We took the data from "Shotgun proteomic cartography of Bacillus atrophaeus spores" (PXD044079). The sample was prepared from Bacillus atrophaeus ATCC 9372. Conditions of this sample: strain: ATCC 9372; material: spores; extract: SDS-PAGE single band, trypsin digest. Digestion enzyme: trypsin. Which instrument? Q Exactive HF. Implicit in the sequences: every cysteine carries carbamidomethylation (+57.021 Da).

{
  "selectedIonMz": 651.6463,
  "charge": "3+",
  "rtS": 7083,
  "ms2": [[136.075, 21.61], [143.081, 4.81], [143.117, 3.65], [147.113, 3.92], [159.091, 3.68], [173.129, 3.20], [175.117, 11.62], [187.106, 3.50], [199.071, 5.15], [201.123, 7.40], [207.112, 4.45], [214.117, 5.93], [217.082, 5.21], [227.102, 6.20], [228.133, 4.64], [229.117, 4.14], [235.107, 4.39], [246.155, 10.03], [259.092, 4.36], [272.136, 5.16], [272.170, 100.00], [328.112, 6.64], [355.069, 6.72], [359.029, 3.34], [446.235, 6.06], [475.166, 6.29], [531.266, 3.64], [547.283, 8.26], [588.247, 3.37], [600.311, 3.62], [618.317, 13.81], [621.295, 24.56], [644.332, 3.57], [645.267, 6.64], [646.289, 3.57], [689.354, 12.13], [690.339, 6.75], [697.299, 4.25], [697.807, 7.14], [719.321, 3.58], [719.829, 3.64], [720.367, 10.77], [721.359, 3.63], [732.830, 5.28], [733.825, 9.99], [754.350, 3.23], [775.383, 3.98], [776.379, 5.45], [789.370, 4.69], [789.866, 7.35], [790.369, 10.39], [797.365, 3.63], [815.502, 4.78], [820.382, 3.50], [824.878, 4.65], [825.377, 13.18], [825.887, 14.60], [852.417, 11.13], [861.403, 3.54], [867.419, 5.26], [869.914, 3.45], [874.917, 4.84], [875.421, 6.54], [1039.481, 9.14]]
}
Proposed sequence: DTEELGIGVGDFVSFDPR - near certain, 99%
Chemical formula: C86H129N21O31 | Error: +0.4 ppm | Intensity explained: 41% | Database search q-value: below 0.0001 | Source protein: Endoglucanase (BATR1942_02720, A0ABM5LUB2) | Residues: 153-170 | Protein's organism: Bacillus atrophaeus | Observed mass: 1951.917 Da | Residues whose order the peaks leave open: D1-T2, I7-V9, G10-D11, S14-D16
Fragment assignments:
175.117  y1+
199.071  b2-H2O+
214.117  int(GVG)
217.082  b2+
228.133  int(GIG)
272.170  y2+
328.112  b3-H2O+
475.166  b4+
588.247  b5+
621.295  y5+
645.267  b6+
720.367  y6+
797.365  b8-H2O+
867.419  y7+
1039.481  y9+